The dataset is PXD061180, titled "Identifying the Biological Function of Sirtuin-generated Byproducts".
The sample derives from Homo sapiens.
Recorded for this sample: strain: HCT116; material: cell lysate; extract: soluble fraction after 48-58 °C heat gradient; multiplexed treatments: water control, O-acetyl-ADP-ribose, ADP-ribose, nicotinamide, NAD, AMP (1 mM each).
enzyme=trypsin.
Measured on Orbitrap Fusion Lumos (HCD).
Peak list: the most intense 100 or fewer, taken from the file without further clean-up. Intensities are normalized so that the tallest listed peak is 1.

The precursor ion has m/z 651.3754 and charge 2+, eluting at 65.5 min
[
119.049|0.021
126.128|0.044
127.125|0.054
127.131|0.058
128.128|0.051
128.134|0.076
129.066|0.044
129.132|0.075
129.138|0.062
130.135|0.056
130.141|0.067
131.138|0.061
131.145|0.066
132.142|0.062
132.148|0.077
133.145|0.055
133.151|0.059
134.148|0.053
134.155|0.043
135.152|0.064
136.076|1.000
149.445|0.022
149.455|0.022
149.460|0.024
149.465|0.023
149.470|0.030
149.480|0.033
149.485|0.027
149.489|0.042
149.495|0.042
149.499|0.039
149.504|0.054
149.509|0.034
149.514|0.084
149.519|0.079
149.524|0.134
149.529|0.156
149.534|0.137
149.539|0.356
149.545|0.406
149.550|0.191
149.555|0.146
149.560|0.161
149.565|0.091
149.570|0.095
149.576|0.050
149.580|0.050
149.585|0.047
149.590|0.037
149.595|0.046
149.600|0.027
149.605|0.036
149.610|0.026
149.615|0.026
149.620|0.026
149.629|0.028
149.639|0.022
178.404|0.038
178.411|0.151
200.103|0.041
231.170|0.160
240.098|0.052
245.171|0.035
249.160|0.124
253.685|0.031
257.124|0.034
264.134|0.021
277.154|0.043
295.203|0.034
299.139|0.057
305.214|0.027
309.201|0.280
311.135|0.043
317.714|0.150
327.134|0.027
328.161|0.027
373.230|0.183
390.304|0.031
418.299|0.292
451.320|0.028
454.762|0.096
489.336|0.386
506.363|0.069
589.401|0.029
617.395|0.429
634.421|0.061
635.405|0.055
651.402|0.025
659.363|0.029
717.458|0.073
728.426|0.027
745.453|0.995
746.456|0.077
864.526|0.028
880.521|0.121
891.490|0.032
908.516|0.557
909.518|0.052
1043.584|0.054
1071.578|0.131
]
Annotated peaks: y2 231.170; b1 418.299; b2 489.336; b3 617.395; b4 745.453; b5 908.516; b6 1071.578; b4-NH3 728.426; b5-NH3 891.490; a1 390.304; a3 589.401; a4 717.458; a5 880.521; a6 1043.584; int(AQ) 200.103; int(YL-CO) 249.160; int(QQ) 257.124; int(YL) 277.154; int(YY-CO) 299.139; int(YY) 327.134; int(AQQ) 328.161; Y immonium 136.076; tag ion 305.214; reporter ion 126.128; reporter ion 127.125; reporter ion 127.131; reporter ion 128.128; reporter ion 128.134; reporter ion 129.132; reporter ion 129.138; reporter ion 130.135; reporter ion 130.141; reporter ion 131.138; reporter ion 131.145; reporter ion 132.142; reporter ion 132.148; reporter ion 133.145; reporter ion 133.151; reporter ion 134.148; reporter ion 134.155; reporter ion 135.152; b4 M+1 746.456; b5 M+1 909.518
Sequence: [TMTpro]-LAQQYYLV (98%)
Mass error: +0.8 ppm
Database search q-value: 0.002
Protein match: Proteasome subunit alpha type-2 (PSMA2, P25787)
Residues: 93-100
Taxon: Homo sapiens
Precursor neutral mass: 1300.736 Da
Termini: one end was not made by the enzyme
Order not fixed by the main ion series: L7-V8